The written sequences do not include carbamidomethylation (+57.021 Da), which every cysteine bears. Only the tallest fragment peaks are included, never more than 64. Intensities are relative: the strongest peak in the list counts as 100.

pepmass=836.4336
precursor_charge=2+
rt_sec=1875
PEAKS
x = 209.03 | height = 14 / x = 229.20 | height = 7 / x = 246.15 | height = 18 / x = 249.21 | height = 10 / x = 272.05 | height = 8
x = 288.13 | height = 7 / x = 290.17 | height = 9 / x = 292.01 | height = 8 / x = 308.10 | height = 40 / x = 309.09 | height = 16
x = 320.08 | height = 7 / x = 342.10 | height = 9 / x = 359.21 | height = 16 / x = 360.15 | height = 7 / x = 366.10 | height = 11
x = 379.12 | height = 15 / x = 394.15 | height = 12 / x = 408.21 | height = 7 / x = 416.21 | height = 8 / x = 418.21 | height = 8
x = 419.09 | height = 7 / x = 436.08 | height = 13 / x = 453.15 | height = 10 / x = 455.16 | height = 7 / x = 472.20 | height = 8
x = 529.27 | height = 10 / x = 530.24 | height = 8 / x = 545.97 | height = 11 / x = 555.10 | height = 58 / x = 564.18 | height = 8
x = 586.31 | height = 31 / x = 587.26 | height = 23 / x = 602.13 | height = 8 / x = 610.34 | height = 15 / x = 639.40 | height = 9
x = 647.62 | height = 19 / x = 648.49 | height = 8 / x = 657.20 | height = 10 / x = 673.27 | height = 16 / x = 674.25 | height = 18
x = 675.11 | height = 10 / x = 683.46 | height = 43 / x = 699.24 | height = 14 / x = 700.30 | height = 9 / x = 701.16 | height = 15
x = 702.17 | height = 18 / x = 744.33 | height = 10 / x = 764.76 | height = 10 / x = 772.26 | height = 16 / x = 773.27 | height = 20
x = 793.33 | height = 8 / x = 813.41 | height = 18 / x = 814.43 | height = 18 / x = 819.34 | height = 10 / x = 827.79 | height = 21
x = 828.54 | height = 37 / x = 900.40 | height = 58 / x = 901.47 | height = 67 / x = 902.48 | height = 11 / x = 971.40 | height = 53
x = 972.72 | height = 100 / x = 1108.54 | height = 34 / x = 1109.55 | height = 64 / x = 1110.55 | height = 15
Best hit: SGYAGQHASNLGGIIAR
Certainty: 99%
Formula: C71H114N24O23
Calculated mass: 1670.8489 Da
Precursor mass error: +2.3 ppm
Intensity explained: 41%
Bonds covered: 14 of 16
Source protein: Probable butyrate kinase (buk, P54532)
Taxon: Bacillus subtilis
Observed mass: 1670.853 Da
Fragment ions: y2-NH3 229.20 | y2 246.15 | b3 308.10 | y3-NH3 342.10 | y3 359.21 | b4 379.12 | a5 408.21 | b5-H2O 418.21 | b5 436.08 | y4-NH3 455.16 | y4 472.20 | y5 529.27 | y11(2+) 555.10 | b6 564.18 | y6 586.31 | b14(2+) 657.20 | a7 673.27 | y7 699.24 | b7 701.16 | b8 772.26 | y16(2+) 793.33 | y8 813.41 | y9 900.40 | y10 971.40 | y11 1108.54

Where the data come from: Organism(s): Bacillus subtilis subsp. subtilis NCIB 3610 = ATCC 6051 = DSM 10. Sample conditions: strain: NCIB 3610; material: pellicle biofilm cells; time: 28 h. Digestion protease: trypsin. The peptide ions were fragmented by HCD. Expect fragment mass errors of up to 0.5 m/z.